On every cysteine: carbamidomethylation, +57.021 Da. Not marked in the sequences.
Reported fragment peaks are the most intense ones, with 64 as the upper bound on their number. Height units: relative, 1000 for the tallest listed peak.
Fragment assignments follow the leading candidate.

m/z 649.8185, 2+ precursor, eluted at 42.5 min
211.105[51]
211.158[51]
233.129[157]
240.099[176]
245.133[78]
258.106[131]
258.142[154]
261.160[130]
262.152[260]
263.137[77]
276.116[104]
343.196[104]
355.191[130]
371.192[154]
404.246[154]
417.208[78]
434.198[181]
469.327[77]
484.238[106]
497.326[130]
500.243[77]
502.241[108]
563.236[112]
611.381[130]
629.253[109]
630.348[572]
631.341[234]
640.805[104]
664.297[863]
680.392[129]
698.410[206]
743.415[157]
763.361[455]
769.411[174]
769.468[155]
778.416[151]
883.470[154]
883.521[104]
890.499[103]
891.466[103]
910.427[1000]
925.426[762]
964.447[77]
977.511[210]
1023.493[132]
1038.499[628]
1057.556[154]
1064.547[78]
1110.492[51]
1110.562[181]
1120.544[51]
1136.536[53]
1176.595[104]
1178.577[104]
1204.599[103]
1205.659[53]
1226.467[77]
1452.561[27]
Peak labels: 258.106 (b3-H2O) | 262.152 (y2) | 276.116 (b3) | 371.192 (b4-H2O) | 434.198 (y4) | 563.236 (y5) | 640.805 (precursor-H2O++) | 664.297 (y6) | 763.361 (y7) | 910.427 (y8) | 1023.493 (y9) | 1110.562 (y10)
Top hit: TSSLFVTEGDSR
Match confidence: 99%
PTMs: none; Molecular formula: C54H87N15O22; Backbone bonds with an ion: 8 of 11; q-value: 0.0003; Residues whose order the peaks leave open: T1-S2, G9-D10, S11-R12

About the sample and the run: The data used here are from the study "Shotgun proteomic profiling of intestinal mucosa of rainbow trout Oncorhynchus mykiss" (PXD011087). This sample is of Oncorhynchus mykiss origin. Conditions of this sample: material: posterior intestinal mucosa; treatment: mock exposure (sterile tryptic soya broth); time: 3 days post exposure; extract: FASP tryptic digest. Proteins were proteolysed with trypsin. Which instrument? TripleTOF 5600.